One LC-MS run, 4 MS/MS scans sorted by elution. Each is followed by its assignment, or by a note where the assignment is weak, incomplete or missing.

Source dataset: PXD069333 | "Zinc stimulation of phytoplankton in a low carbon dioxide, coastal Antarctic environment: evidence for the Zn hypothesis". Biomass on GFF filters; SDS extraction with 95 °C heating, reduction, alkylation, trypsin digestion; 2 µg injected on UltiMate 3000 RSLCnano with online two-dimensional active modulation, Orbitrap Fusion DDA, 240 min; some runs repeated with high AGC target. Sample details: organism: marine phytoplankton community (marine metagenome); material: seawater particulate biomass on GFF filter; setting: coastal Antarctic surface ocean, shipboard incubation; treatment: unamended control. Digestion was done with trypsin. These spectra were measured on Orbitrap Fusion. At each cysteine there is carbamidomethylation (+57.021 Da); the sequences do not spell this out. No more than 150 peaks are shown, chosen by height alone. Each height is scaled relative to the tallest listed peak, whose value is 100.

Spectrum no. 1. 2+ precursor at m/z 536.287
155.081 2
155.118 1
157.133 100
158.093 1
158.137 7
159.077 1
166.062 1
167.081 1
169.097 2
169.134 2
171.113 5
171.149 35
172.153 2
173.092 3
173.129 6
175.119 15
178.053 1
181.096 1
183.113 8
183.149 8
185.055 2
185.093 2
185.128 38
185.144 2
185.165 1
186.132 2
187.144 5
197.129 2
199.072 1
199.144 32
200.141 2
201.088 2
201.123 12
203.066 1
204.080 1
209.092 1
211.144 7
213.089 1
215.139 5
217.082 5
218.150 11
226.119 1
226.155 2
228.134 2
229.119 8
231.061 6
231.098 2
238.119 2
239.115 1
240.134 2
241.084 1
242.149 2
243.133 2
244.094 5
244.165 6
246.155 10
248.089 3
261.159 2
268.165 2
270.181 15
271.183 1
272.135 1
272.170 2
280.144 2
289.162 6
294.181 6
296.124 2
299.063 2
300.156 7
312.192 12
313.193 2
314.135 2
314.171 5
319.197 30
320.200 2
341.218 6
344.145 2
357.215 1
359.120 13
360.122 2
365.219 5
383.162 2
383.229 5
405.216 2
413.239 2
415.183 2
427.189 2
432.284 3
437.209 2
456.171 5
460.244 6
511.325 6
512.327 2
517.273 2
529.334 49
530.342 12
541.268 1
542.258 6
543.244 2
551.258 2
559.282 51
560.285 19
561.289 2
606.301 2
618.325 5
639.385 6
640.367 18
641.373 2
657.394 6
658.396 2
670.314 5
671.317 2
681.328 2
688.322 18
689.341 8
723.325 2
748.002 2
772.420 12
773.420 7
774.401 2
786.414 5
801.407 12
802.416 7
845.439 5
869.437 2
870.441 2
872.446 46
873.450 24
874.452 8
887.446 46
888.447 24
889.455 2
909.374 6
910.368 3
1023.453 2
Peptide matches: not identified
A peptide near this m/z would explain some peaks: VVALEPSEAR/2 at m/z 535.80, with y1 175.119; b2 199.144; y2 246.155; b3 270.181; y5 559.282; y6 688.322; y7 801.407; y8 872.446

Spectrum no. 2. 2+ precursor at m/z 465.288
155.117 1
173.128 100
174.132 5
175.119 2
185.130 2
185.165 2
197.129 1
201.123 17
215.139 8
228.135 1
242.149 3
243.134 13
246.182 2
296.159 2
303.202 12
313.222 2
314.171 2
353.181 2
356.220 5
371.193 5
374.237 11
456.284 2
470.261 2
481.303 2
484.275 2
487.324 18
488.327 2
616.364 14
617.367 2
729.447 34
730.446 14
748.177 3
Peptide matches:
#1 TVLELAGVK (95%)
Identified fragments: a2 173.128; a2 iso1 174.132; internal LA 185.130; b2 201.123; internal LE-CO 215.139; internal AGV 228.135; internal LAG 242.149; internal LE 243.134; y2 246.182; internal ELA-H2O 296.159; y3 303.202; internal ELA 314.171; y7-H2O^2+ 356.220; internal ELAG 371.193; y4 374.237; prec-H2O^2+ 456.284; y5 487.324; y5 iso1 488.327; y6 616.364; y6 iso1 617.367; y7 729.447; y7 iso1 730.446

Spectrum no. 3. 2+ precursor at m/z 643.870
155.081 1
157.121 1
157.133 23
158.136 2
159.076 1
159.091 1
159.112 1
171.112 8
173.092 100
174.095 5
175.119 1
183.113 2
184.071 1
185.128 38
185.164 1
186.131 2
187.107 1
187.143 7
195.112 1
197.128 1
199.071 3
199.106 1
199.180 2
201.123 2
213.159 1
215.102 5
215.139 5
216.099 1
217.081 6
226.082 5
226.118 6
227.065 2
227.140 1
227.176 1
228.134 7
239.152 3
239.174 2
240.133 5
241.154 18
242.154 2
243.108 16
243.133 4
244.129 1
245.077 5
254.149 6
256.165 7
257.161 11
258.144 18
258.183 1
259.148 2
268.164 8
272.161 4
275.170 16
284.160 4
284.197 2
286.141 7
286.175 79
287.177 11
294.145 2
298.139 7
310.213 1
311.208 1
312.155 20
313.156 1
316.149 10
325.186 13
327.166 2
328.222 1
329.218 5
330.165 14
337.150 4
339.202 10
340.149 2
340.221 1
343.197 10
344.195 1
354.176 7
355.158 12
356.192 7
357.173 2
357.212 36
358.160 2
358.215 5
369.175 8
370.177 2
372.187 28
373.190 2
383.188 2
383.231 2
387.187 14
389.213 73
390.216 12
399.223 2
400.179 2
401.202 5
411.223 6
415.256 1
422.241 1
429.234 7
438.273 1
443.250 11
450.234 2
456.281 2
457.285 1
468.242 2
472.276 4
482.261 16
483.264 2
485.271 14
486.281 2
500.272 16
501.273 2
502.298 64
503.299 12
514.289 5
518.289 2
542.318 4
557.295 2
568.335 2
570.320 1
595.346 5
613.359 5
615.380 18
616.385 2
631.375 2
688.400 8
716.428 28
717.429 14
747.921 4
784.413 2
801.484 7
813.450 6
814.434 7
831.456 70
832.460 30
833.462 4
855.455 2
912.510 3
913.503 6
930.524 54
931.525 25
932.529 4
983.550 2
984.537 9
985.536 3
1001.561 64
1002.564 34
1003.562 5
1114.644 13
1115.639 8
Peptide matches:
#1 TAIAVDTILNQK (99%)
Identified fragments: b2-H2O 155.081; internal AI-CO 157.133; internal AI-CO iso1 158.136; internal AV 171.112; b2 173.092; b2 iso1 174.095; internal AI 185.128; internal AI iso1 186.131; internal VD-CO 187.107; internal TI-CO 187.143; internal TI-H2O 197.128; internal DT-H2O 199.071; internal IL-CO 199.180; internal VD 215.102; internal TI 215.139; internal DT 217.081; internal IL 227.176; internal LN 228.134; internal NQ 243.108; internal AIA 256.165; y2-H2O 257.161; y2-NH3 258.144; a3 258.183; y2-NH3 iso1 259.148; b3-H2O 268.164; y2 275.170; internal IAV 284.197; internal AVD 286.141; b3 286.175; b3 iso1 287.177; internal VDT-H2O 298.139; internal TIL-H2O 310.213; internal DTI-H2O 312.155; internal DTI-H2O iso1 313.156; internal VDT 316.149; internal TIL 328.222; a4 329.218; internal DTI 330.165; b4-H2O 339.202; internal LNQ 356.192; b4 357.212; b4 iso1 358.215; y3-NH3 372.187; y3-NH3 iso1 373.190; internal AVDT 387.187; y3 389.213; y3 iso1 390.216; internal IAVD 399.223; internal VDTI 429.234; b5-H2O 438.273; internal DTIL 443.250; b5 456.281; b5 iso1 457.285; y4-NH3 485.271; y4 502.298; y4 iso1 503.299; y5 615.380; y5 iso1 616.385; y6 716.428; y6 iso1 717.429; y7-H2O 813.450; y7-NH3 814.434; y7 831.456; y7 iso1 832.460; y7 iso2 833.462; y8-H2O 912.510; y8-NH3 913.503; y8 930.524; y8 iso1 931.525; y8 iso2 932.529; y9-H2O 983.550; y9-NH3 984.537; y9-NH3 iso1 985.536; y9 1001.561; y9 iso1 1002.564; y9 iso2 1003.562; y10 1114.644; y10 iso1 1115.639

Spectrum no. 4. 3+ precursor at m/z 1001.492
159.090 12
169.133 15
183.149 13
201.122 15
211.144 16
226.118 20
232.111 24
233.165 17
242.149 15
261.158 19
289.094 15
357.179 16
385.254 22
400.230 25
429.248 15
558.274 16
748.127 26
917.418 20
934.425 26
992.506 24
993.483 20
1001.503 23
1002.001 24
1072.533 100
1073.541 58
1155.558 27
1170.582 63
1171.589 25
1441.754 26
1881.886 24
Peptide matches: not identified